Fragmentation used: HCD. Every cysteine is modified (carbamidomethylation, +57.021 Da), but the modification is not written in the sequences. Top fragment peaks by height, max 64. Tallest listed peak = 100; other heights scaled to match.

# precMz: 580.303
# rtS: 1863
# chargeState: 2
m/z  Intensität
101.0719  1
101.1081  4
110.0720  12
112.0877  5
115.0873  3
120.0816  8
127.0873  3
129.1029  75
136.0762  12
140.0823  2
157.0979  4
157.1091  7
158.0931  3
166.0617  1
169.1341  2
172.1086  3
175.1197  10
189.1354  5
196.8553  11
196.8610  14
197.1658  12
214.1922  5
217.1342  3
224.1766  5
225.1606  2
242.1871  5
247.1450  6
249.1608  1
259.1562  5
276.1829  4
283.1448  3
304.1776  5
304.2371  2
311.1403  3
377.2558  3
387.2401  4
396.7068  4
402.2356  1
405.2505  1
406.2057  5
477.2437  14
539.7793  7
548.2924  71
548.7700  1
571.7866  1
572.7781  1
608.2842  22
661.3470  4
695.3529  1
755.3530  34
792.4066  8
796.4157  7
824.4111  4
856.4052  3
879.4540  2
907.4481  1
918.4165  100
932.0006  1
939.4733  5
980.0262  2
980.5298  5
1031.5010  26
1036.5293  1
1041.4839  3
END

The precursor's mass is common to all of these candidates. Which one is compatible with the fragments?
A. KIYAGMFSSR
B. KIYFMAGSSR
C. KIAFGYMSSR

Result: B, KIYFMAGSSR. Matched b and y ion counts: 7 for A, 9 for B and 6 for C.

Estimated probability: 99%
Fragment matches:
101.1081: a1
112.0877: immonium R-17
120.0816: immonium F
136.0762: immonium Y
157.1091: y1-18
158.0931: y1-17
175.1197: y1
214.1922: a2
224.1766: b2-18
225.1606: b2-17
242.1871: b2
283.1448: YF-28 internal
311.1403: YF internal
377.2558: a3
387.2401: b3-18
405.2505: b3
406.2057: y4
477.2437: y5
571.7866: prec-17(2+)
608.2842: y6
755.3530: y7
918.4165: y8
1031.5010: y9